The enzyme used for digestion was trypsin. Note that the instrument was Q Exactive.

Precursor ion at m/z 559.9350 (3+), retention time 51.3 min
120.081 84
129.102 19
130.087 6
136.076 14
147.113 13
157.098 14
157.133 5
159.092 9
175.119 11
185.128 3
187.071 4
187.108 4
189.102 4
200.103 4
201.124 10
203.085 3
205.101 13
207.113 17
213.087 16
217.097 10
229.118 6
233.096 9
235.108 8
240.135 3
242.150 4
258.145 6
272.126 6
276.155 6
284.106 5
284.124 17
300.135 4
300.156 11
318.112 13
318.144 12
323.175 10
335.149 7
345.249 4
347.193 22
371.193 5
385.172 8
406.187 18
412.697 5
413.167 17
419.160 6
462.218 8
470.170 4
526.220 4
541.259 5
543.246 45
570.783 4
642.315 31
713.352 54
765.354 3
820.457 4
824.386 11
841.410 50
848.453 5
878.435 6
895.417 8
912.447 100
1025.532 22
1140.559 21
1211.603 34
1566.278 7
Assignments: immonium F (120.081), internal IA-CO (157.133), y1 (175.119), internal IA (185.128), internal AD (187.071), internal AQ (200.103), internal DI-CO (201.124), internal MA (203.085), internal TM-CO (205.101), a2 (207.113), b2-H2O (217.097), internal DI (229.118), internal TM (233.096), b2 (235.108), y4^2 (272.126), internal ADI (300.156), internal MAD (318.112), b3-H2O (318.144), y2 (335.149), internal ADIA (371.193), y3 (406.187), y7-NH3^2 (412.697), internal TMAD (419.160), y4-NH3 (526.220), y4 (543.246), y10^2 (570.783), y5 (642.315), y6 (713.352), y7-NH3 (824.386), y7 (841.410), y8-NH3 (895.417), y8 (912.447), y9 (1025.532), y10 (1140.559), y11 (1211.603)
Peptide candidates:
  FSTMADIAQAVHAC[Carbamidomethyl]R (very strong, 99%)
Modified residues: carbamidomethylation on C14
Precursor mass error: +4.1 ppm
Explained intensity: 73%
Backbone bonds with an ion: 12 of 14
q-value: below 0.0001
Precursor neutral mass: 1676.783 Da